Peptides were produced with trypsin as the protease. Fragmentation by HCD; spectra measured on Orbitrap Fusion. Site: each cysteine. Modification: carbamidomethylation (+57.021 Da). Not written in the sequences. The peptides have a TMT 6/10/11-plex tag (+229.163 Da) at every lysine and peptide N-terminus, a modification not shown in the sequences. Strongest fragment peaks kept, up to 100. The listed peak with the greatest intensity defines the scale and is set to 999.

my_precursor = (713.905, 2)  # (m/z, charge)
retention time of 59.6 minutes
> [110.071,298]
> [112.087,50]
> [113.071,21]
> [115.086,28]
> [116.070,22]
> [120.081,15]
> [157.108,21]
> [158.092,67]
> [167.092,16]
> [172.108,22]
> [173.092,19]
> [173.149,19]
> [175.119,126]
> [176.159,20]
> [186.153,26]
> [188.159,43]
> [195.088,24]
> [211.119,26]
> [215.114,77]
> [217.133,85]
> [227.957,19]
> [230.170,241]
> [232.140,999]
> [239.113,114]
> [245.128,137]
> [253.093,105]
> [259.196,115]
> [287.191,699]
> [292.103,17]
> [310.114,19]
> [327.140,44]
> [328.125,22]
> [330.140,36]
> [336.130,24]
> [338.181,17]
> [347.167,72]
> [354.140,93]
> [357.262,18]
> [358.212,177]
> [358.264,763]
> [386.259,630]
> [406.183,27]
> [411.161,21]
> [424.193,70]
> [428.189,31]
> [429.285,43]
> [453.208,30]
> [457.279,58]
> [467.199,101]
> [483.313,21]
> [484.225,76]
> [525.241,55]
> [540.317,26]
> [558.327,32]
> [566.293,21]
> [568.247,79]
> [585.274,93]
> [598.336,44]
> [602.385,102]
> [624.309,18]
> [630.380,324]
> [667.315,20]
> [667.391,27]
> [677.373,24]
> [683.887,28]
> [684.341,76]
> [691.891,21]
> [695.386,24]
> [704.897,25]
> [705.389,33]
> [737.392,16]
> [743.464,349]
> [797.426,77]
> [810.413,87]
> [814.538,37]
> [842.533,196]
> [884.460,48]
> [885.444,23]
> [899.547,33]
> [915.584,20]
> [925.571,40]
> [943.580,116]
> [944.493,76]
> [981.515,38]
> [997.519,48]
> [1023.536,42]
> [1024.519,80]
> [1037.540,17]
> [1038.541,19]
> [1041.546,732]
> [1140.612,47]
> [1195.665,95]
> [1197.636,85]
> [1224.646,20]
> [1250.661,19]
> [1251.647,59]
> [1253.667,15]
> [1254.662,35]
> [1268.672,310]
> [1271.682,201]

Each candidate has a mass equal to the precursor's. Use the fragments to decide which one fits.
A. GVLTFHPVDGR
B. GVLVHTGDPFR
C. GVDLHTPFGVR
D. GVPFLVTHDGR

D.

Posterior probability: 0.99
Peaks accounted for:
* 232.140 = y2
* 358.264 = a2
* 1041.546 = y9
* 287.191 = b1
* 386.259 = b2
* 743.464 = b5
* 630.380 = b4
* 110.071 = imm. H
* 230.170 = tag ion
* 842.533 = b6
* 358.212 = int. PFL
* 245.128 = int. PF
* 175.119 = y1
* 943.580 = b7
* 259.196 = a1
* 239.113 = int. TH
* 253.093 = int. HD
* 602.385 = a4
* 467.199 = y4-NH3
* 1195.665 = b9
* 585.274 = y5
* 354.140 = int. THD
* 217.133 = int. PF-CO
* 1024.519 = y9-NH3
* 568.247 = y5-NH3
* 215.114 = y2-NH3
* 797.426 = y7
* 944.493 = y8
* 484.225 = y4
* 684.341 = y6
* 347.167 = y3
* 158.092 = y1-NH3
* 457.279 = int. VPFL
* 112.087 = imm. R-NH3
* 1140.612 = y10
* 598.336 = b9^2+
* 1023.536 = y9-H2O
* 925.571 = b7-H2O
* 814.538 = a6
* 330.140 = y3-NH3
* 705.389 = p-NH3^2+
* 558.327 = int. PFLVT
* 453.208 = int. VTHD
* 211.119 = int. TH-CO
* 704.897 = p-H2O^2+
* 695.386 = int. PFLVTH
* 336.130 = int. THD-H2O
* 157.108 = y1-H2O
* 483.313 = b3
* 411.161 = int. THDG
* 667.315 = y6-NH3
* 915.584 = a7
* 310.114 = int. HDG
* 338.181 = int. VTH
* 120.081 = imm. F